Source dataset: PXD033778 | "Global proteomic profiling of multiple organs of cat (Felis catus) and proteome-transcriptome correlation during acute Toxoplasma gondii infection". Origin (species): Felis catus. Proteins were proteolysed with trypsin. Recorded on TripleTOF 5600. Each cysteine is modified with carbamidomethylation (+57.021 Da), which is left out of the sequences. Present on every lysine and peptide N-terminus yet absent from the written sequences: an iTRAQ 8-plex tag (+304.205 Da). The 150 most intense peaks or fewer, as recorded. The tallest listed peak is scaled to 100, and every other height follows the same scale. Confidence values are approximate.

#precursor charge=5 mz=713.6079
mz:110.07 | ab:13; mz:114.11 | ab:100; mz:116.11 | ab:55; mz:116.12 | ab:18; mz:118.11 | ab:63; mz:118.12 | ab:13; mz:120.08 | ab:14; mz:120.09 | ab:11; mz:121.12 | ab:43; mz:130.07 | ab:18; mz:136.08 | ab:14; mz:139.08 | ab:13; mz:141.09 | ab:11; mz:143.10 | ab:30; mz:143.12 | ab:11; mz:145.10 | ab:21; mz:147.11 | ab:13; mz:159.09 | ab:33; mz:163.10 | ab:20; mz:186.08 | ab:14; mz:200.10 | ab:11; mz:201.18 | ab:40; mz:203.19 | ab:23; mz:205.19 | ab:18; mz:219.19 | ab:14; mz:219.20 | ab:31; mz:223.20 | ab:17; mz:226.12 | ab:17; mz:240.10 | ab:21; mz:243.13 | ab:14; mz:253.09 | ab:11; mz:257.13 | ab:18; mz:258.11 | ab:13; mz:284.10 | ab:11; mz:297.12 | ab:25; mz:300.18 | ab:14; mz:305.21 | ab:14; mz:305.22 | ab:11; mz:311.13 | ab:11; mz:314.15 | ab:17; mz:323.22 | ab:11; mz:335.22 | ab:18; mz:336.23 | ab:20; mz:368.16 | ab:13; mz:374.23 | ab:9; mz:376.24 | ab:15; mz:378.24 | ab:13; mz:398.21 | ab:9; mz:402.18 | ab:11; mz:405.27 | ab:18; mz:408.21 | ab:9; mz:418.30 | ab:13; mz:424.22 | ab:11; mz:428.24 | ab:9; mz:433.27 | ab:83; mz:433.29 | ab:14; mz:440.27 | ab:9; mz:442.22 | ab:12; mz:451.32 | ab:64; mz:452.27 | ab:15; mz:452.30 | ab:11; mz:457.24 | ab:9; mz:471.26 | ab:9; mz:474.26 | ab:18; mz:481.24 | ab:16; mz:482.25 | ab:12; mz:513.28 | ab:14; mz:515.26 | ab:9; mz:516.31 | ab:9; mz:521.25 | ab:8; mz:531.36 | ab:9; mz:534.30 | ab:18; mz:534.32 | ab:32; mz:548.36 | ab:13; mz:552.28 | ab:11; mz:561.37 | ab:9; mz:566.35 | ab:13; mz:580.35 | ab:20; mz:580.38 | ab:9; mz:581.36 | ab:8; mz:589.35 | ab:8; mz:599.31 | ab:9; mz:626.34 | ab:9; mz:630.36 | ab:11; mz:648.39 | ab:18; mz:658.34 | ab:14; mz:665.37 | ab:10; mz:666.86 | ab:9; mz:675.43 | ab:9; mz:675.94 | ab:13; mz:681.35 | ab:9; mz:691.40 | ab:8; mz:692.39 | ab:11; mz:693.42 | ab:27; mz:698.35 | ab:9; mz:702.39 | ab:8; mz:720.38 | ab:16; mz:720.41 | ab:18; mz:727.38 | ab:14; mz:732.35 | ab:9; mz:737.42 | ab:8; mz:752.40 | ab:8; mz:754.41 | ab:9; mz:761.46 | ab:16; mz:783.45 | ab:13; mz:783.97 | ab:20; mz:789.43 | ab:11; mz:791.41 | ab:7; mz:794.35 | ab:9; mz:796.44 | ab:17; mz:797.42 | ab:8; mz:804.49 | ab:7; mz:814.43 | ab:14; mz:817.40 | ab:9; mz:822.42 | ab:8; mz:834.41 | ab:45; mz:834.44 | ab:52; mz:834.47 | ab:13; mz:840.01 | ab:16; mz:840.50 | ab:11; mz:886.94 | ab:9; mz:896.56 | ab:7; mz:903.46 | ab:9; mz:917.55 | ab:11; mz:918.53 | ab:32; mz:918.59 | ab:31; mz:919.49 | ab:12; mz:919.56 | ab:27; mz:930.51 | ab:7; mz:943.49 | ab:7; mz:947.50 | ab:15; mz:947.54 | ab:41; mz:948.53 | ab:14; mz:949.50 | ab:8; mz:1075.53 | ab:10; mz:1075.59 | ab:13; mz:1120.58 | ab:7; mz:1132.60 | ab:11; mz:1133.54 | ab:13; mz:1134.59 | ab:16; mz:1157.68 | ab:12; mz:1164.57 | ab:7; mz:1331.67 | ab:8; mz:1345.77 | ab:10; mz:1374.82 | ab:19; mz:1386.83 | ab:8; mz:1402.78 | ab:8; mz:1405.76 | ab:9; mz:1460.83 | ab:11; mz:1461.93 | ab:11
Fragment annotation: {"114.11": "reporter ion", "116.11": "reporter ion", "116.12": "reporter ion", "118.11": "reporter ion", "118.12": "reporter ion", "121.12": "reporter ion", "159.09": "immonium W", "314.15": "int QGQ", "405.27": "a1", "433.27": "b1", "451.32": "y1", "515.26": "int TWNL", "516.31": "b2-H2O", "534.32": "b2", "580.35": "y2", "581.36": "y2 M+1", "675.43": "y3-H2O", "675.94": "y6++", "702.39": "b3-H2O", "804.49": "y4-NH3", "817.40": "b4-NH3", "834.44": "b4", "840.01": "y9++", "896.56": "y10++", "930.51": "b5-NH3", "947.54": "b5", "1075.59": "b6", "1132.60": "b7"}
Candidate peptides:
1. QTWNLQGQALEQAIISQKPQLEK	90%
Modified residues: only the fixed ones
Molecular formula: C138[13C]21H263N42[15N]3O46
Precursor error: -5.8 ppm
Residues the ladder does not order: W3-N4, Q8-A13, I15-Q17, K18-L21